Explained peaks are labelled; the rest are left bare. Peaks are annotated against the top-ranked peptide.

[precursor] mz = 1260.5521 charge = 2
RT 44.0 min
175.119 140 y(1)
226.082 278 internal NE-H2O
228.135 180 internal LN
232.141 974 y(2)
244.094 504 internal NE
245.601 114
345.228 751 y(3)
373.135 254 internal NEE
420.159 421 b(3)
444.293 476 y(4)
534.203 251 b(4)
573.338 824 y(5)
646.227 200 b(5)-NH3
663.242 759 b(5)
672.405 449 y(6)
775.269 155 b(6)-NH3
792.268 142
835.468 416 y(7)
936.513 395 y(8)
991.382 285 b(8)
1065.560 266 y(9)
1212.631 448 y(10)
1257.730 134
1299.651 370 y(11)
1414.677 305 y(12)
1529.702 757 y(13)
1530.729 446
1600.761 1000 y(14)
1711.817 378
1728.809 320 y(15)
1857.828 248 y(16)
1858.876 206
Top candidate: C[+39.9949]YLNEEQADDSFETYVEVLGR (fair, 70%) / something else (speculative, 30%)
Neutral mass: 2519.090 Da

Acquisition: Conditions of this sample: organism: Plasmodium falciparum; strain: NF54; extract: streptavidin pull-down of biotinylated proteins; method: nanoLC-MS/MS Orbitrap Exploris 480 DDA positive mode. The peptides result from digestion with trypsin. Ions fragmented via HCD.